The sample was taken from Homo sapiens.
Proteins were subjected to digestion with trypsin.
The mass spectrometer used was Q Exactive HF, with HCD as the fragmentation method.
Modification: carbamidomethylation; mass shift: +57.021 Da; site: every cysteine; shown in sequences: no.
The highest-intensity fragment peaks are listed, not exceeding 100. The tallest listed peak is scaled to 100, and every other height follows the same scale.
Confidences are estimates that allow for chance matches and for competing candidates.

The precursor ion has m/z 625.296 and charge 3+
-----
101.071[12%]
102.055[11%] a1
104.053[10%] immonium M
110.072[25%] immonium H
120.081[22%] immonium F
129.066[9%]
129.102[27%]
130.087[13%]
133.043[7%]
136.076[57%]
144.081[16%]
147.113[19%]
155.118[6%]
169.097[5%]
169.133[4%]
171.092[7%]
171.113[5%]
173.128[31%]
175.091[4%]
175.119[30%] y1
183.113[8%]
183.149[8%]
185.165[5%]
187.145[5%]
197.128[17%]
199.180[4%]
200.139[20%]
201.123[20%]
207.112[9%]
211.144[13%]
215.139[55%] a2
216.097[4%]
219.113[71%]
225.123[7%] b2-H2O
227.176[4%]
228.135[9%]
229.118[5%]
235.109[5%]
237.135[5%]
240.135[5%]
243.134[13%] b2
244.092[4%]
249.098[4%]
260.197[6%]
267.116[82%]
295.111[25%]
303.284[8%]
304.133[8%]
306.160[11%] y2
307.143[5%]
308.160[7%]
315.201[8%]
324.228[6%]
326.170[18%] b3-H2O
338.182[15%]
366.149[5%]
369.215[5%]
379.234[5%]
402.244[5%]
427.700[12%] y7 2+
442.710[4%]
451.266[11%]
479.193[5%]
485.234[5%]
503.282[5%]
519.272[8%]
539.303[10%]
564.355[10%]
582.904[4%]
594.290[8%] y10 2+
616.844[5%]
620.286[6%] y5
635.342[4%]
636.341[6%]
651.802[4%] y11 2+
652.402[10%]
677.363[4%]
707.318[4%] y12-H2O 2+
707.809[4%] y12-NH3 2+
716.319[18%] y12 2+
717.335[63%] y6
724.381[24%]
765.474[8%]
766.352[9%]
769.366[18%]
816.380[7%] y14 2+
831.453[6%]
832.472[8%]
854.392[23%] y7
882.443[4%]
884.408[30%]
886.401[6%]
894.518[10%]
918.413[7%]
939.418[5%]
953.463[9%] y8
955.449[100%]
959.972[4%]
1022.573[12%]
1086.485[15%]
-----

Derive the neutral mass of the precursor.
1872.866 Da, which is the difference m/z − 1.00728 multiplied by 3.

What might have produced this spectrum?
EITVEDSFVHPANEMR (confidence 99%)
Apparently also in the isolation window: YMACCLLYR/2 at m/z 625.28, with 295.111 is b2, 338.182 is y2, 366.149 is b3, 451.266 is y3, 564.355 is y4, 724.381 is y5, 884.408 is y6, 955.449 is y7, 1086.485 is y8